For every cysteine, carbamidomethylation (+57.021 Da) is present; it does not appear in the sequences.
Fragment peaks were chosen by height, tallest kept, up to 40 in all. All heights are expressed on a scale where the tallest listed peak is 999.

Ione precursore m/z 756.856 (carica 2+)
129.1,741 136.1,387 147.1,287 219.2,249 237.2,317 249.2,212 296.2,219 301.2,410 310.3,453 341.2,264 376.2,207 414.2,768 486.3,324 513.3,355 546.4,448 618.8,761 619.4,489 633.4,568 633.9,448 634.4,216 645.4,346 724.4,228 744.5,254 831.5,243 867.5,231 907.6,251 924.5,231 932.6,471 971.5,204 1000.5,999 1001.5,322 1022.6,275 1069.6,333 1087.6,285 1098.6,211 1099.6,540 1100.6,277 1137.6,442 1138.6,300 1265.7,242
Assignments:
147.1  y1 +K
310.3  y2 +Y
724.4  y6
1000.5  y8 +FE
1099.6  y9 +V
618.8  y10++ +H
414.2  b3 +FEH
513.3  b4 +V
129.1  y1-H2O
249.2  a2
136.1  imm. Y
1001.5  y8 isotope
1100.6  y9 isotope
Interpretation: FEHVFEEEGVYK, firm, 99%
Modifications: none
Theoretical neutral mass: 1511.6933 Da
Explained intensity: 43%
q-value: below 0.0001
Taxon: Nitrosopumilus maritimus
Order not fixed by the main ion series: F1-E2, F5-E6, E7-V10

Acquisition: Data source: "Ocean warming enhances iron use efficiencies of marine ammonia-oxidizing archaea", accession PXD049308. Material from Nitrosopumilus maritimus SCM1 was analysed. Conditions of this sample: strain: SCM1; material: whole cells; medium: trace metal clean medium with 1 mM ammonia. Enzyme used for proteolysis: trypsin. Measured on Orbitrap Fusion. Fragment m/z values are accurate only to about 0.5.